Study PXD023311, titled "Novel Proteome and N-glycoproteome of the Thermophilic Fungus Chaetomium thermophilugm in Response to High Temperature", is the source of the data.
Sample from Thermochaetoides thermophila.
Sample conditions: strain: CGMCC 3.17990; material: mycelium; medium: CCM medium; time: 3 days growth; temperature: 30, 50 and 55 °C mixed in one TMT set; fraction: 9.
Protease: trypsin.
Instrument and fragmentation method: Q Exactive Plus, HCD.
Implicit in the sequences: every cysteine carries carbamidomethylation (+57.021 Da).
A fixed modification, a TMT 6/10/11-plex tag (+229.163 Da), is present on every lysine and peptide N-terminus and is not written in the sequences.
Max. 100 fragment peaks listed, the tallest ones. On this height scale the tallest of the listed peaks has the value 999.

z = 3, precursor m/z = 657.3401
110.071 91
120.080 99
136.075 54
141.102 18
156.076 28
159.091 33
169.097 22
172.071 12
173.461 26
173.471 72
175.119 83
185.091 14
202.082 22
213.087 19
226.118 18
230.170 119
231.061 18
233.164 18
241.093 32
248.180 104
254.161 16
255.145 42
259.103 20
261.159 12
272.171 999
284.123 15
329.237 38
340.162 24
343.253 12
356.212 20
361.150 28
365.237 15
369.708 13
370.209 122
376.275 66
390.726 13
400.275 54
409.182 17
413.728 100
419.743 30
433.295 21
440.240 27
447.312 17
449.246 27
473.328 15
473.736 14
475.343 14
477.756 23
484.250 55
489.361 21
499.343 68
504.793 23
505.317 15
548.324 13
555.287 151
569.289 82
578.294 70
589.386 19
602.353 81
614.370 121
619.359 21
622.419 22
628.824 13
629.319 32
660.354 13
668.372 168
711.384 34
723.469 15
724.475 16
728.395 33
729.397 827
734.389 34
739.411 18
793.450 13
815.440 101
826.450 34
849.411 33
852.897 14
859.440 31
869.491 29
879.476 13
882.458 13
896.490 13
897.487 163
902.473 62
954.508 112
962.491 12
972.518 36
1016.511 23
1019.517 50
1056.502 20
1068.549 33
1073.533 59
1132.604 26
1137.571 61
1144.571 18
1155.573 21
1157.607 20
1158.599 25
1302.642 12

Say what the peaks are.
175.119 -> y1, 272.171 -> y2, 484.250 -> y4, 555.287 -> y5, 668.372 -> y6, 815.440 -> y7, 902.473 -> y8, 1016.511 -> y9, 1073.533 -> y10, 1144.571 -> y11, 329.237 -> b1, 400.275 -> b2, 499.343 -> b3, 614.370 -> b4, 729.397 -> b5, 826.450 -> b6, 897.487 -> b7, 954.508 -> b8, 1068.549 -> b9, 1155.573 -> b10, 1302.642 -> b11, 254.161 -> y2-H2O, 255.145 -> y2-NH3, 1056.502 -> y10-NH3, 711.384 -> b5-H2O, 879.476 -> b7-H2O, 1137.571 -> b10-H2O, 869.491 -> a7, 141.102 -> internal PA-CO, 169.097 -> internal PA, 172.071 -> internal GN, 185.091 -> internal DP-CO, 202.082 -> internal NS, 213.087 -> internal DP, 226.118 -> internal PAG, 231.061 -> internal DD, 233.164 -> internal FI-CO, 241.093 -> internal GNS-H2O, 259.103 -> internal GNS, 261.159 -> internal FI, 284.123 -> internal DPA, 340.162 -> internal PAGN, 120.080 -> immonium F, 230.170 -> intact tag

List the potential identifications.
VAVDDPAGNSFIAPDPR - 99%

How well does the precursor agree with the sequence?
The m/z calculates to 657.3442, so the error is -6.2 ppm.

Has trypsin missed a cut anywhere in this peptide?
Missed sites: 0.

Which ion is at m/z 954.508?
Ion b8 is the peak at m/z 954.508: the first 8 residues (VAVDDPAG), charge 1+.